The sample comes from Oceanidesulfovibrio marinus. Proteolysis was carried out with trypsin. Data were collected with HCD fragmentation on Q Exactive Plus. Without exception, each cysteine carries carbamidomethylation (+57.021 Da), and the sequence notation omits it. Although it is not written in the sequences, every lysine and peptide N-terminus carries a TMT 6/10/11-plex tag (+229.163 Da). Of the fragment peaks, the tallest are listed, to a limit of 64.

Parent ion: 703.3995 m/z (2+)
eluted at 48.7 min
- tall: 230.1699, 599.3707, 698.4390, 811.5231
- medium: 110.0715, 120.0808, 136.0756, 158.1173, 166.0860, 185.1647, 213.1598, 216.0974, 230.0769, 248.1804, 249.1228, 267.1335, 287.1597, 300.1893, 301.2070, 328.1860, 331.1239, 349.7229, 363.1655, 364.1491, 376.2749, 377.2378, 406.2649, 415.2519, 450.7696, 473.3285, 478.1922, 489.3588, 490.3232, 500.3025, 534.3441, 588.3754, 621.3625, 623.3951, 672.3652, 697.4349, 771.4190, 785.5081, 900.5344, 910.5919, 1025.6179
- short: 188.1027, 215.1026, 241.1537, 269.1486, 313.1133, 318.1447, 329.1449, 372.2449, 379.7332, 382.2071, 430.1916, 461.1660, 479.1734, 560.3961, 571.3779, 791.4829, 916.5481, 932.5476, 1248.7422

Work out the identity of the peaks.
y1 = 166.0860, y2 = 267.1335, b1 = 301.2070, b2 = 372.2449, b4 = 500.3025, b5 = 599.3707, b6 = 698.4390, b7 = 811.5231, b8 = 910.5919, b9 = 1025.6179, y2-H2O = 249.1228, y3-H2O = 363.1655, y3-NH3 = 364.1491, y4-H2O = 478.1922, y4-NH3 = 479.1734, a5 = 571.3779, int VI-CO = 185.1647, int NT-CO = 188.1027, int VI = 213.1598, int VD = 215.1026, int NT = 216.0974, int DN = 230.0769, int DNT-H2O = 313.1133, int IVD = 328.1860, int VDN = 329.1449, int DNT = 331.1239, int VDNT = 430.1916, imm. F = 120.0808, tag ion = 230.1699

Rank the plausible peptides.
AAGAVVIVDNTF 99%

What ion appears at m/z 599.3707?
mz=599.3707; ion=b5; description=the first 5 residues (AAGAV), charge 1+

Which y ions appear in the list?
y1 and y2.

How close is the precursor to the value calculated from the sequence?
Calculation gives m/z 703.3981, hence an error of +2.0 ppm.

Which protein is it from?
Cystathionine gamma-synthase family protein (E8L03_07280, A0ABX6NDU8), residues 177 to 188 (shared; other genes: 1).